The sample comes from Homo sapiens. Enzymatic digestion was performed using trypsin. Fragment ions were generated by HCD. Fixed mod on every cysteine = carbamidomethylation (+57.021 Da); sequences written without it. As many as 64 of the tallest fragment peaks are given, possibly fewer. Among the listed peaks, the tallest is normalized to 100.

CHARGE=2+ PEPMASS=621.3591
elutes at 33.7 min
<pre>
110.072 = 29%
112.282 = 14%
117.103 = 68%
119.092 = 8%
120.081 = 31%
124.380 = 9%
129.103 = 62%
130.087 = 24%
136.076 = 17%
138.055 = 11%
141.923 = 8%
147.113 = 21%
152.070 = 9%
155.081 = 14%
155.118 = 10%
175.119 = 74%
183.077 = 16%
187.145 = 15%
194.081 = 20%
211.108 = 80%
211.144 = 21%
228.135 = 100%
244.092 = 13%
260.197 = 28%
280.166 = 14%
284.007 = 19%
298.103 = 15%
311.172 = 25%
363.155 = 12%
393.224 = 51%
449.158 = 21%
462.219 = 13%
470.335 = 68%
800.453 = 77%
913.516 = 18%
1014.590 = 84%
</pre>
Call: VQTLSN(deam)QPLLK
How sure: about even, 60%
Not ruled out: VQTLSNQ(deam)PLLK [about even, 40%]
Positional isomers that this scan does not fully resolve.
Source protein: Cell cycle and apoptosis regulator protein 2 (CCAR2, Q8N163) | Species: Homo sapiens | Neutral mass: 1240.704 Da
Identified fragments (best match):
147.113	y1 +K
260.197	y2 +L
470.335	y4 +PL
800.453	y7 +SN(deam)Q
1014.590	y9 +TL
228.135	b2 +VQ
129.103	y1-H2O
130.087	y1-NH3
211.108	b2-NH3
311.172	b3-H2O
211.144	internal-PL
244.092	internal-N(deam)Q